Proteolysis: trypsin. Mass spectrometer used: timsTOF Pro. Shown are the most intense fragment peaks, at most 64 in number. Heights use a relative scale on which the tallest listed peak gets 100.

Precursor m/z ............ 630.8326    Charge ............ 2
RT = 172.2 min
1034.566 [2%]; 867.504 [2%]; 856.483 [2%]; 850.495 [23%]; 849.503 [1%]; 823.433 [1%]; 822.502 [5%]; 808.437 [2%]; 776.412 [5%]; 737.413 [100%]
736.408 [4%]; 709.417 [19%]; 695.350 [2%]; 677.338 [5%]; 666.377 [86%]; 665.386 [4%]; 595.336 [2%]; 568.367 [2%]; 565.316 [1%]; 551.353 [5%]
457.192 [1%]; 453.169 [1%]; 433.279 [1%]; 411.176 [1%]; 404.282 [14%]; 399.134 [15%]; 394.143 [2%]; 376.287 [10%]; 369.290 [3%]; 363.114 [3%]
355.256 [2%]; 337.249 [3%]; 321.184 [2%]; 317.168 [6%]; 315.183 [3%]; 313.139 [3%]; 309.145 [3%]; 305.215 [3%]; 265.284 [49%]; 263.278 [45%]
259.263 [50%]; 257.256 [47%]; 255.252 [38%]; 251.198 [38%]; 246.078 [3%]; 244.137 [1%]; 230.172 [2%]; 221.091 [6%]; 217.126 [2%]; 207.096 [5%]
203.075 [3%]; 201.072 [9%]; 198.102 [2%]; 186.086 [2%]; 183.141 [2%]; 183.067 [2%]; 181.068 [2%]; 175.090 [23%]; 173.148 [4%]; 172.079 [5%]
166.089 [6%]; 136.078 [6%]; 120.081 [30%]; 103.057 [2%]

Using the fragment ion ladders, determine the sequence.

The 2+ precursor at m/z 630.8326 corresponds to a neutral mass of 1259.651 Da.

b series, read from the N-terminus, beginning at a proton (1.007):
b1 404.282: +403.275 = V with the terminal +304.21
b2 551.353: +147.071 = F
b3 666.377: +115.024 = D
b4 737.413: +71.036 = A
b5 850.495: +113.082 = L/I
From the final b ion to the full peptide (MH+, water subtracted): 392.15 = an unassigned stretch

Together the steps give (tmtpro)-VFDAL[gap 392.15], with each open stretch written as its mass. I and L are not distinguished.

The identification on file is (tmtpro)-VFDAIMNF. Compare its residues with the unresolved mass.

392.15 Da is MNF, whose residues add up to 392.152.
Total: 1259.654 Da calculated, 1259.651 Da from the precursor.

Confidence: highly likely, 95%
Peak assignments: 166.09: y1+, 411.18: y3+, 404.28: b1+, 551.35: b2+, 666.38: b3+, 737.41: b4+, 850.50: b5+, 394.14: y3-NH3+, 376.29: a1+, 709.42: a4+, 822.50: a5+, 120.08: immonium F, 305.22: whole tag